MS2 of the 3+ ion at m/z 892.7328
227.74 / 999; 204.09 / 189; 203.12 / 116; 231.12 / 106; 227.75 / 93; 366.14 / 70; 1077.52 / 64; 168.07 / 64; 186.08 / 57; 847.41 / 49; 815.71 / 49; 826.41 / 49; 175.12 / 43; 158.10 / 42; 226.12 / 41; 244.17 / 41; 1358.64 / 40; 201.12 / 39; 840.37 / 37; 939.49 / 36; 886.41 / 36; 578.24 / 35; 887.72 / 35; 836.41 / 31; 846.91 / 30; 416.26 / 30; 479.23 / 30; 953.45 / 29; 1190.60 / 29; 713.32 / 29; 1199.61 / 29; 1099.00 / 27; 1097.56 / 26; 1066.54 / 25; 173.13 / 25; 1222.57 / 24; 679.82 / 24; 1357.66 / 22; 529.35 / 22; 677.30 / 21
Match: WTC[+57.0215]TSSSSSPQYNIC[+57.0215]EQMIQIR (90%)
Formula: C111H174N32O39S3
Theoretical neutral mass: 2675.1778 Da
Error: -0.5 ppm
Intensity explained: 10%
Bond coverage: 6 of 21
Residues the ladder does not order: W1-S9, P10-N13, C15-M18, Q20-I21
Explained peaks: 175.12 y1; 416.26 y3; 529.35 y4; 846.91 y13^2; 847.41 y13^2 13C; 1077.52 y8; 1190.60 y9

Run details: Proteins were subjected to digestion with trypsin. The fragmentation method was HCD.